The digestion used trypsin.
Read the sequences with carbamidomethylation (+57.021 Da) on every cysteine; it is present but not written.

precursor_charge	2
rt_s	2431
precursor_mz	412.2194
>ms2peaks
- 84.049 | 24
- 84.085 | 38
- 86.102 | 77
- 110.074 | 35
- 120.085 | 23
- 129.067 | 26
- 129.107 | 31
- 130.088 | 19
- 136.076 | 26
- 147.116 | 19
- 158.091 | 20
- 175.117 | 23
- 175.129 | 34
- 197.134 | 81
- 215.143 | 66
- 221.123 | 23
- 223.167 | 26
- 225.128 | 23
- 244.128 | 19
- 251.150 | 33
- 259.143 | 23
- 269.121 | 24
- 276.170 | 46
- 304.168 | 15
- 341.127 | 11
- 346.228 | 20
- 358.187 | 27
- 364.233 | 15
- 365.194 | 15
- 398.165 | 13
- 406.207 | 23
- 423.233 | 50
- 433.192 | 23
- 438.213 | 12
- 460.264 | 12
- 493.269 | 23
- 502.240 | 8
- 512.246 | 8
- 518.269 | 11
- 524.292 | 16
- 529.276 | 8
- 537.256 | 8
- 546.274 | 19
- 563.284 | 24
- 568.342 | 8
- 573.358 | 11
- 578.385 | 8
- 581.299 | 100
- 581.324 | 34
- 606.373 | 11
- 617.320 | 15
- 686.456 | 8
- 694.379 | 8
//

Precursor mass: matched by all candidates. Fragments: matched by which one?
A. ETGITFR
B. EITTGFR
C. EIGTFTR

Choose C, EIGTFTR. For the b and y ions, the match counts are 3 for A, 3 for B and 6 for C.

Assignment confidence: confident, 99%
What each peak is: y1-NH3 = 158.09 | y1 = 175.12 | a2 = 215.14 | y2-NH3 = 259.14 | y2 = 276.17 | y3-NH3 = 406.21 | y3 = 423.23 | y4 = 524.29 | y5-H2O = 563.28 | y5 = 581.30 | y6 = 694.38